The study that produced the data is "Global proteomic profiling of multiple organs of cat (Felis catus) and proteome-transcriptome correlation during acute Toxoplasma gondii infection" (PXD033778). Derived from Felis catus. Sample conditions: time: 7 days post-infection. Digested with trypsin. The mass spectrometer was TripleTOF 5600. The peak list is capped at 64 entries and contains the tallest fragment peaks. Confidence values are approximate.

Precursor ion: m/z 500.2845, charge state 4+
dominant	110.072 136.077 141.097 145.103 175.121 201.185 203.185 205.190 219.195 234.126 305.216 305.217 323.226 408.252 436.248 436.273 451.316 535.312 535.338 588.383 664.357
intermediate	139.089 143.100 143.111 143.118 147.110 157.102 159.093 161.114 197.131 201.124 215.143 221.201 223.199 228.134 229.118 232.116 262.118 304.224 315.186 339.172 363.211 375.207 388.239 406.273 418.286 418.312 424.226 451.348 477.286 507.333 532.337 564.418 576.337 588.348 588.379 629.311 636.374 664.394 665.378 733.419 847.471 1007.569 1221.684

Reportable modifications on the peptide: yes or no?
Yes, this peptide has an iTRAQ 8-plex tag on the N-terminus, carbamidomethylation on C8 and an iTRAQ 8-plex tag on K11.

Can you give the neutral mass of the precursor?
1997.109 Da [(m/z − 1.00728) × 4].

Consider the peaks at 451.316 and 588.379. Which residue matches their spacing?
gap=137.063; residue=histidine (H); residue mass=137.059

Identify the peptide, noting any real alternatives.
(itraq8)-MVEINFLC(cam)VHK(itraq8) (confidence 0.99)

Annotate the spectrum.
110.072 immonium H, 408.252 a1+, 436.248 b1+, 451.316 y1+, 507.333 a2+, 535.312 b2+, 588.379 y2+, 636.374 a3+, 664.357 b3+, 847.471 y4+, 1221.684 y7+

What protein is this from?
Glycylpeptide N-tetradecanoyltransferase (NMT2, A0ABI7XHE7), residues 244 to 254; the same sequence is also encoded elsewhere (other genes: 1).

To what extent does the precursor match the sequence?
Expected m/z 500.2836; deviation +1.9 ppm.

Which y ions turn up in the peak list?
y1, y2, y4 and y7.